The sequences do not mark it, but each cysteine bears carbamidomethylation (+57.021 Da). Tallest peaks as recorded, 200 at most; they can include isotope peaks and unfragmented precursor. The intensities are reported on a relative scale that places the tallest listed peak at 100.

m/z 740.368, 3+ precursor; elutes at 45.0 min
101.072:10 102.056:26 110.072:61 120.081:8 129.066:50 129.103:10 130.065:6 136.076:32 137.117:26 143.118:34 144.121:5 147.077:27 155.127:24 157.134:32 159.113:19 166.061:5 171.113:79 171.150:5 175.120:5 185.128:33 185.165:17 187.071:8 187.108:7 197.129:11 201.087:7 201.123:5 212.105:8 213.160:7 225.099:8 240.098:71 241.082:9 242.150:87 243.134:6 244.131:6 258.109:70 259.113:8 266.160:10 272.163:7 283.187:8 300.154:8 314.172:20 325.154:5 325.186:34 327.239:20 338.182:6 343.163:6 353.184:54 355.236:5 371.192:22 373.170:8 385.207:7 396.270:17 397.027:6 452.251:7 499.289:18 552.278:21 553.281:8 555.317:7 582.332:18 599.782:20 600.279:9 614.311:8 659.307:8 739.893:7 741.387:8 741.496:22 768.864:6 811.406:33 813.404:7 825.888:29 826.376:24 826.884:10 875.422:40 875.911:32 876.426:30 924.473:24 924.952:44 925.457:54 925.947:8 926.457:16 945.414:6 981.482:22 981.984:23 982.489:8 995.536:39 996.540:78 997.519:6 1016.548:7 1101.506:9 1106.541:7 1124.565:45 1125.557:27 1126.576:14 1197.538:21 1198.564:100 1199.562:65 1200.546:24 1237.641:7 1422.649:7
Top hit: EQIVVDLSHPGVSEDDQVSR(+10.01)
How sure: 99%
Intensity explained: 42% | Bond coverage: 13 of 19 | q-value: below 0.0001 | Measured neutral mass: 2218.082 Da | Stretches of unproven order: E1-Q2, D6-L7, S8-H9, G11-V12, S13-D15
Peak annotations: immonium Q 101.072; a(1) 102.056; immonium H 110.072; y(1) 185.128; b(2)-H2O 240.098; b(2)-NH3 241.082; int. GVS 244.131; b(2) 258.109; b(2) 13C 259.113; y(2) 272.163; int. VVD 314.172; int. LSH 338.182; int. DQV 343.163; b(3)-H2O 353.184; b(3) 371.192; int. GVSE 373.170; b(4)-H2O 452.251; y(4) 499.289; y(11)²⁺ 599.782; y(11)²⁺ 13C 600.279; y(5) 614.311; y(12)-H2O²⁺ 659.307; y(15)²⁺ 825.888; y(16)²⁺ 875.422; b(17)²⁺ 924.952; b(17)²⁺ 13C 925.457; y(8) 945.414; y(18)²⁺ 981.482; y(18)²⁺ 13C 981.984; y(18)²⁺ 13C2 982.489; y(10) 1101.506; y(11) 1198.564; y(11) 13C 1199.562; y(13) 1422.649

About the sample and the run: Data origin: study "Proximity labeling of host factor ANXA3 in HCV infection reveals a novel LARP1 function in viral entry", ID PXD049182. Sample details: organism: Homo sapiens; hepatitis C virus; strain: Huh7.5; material: cell lysate streptavidin pull-down; extract: biotinylated proteins, streptavidin enrichment, in-gel trypsin digest. Proteins were digested with trypsin. How were the spectra acquired? On Q Exactive, using HCD.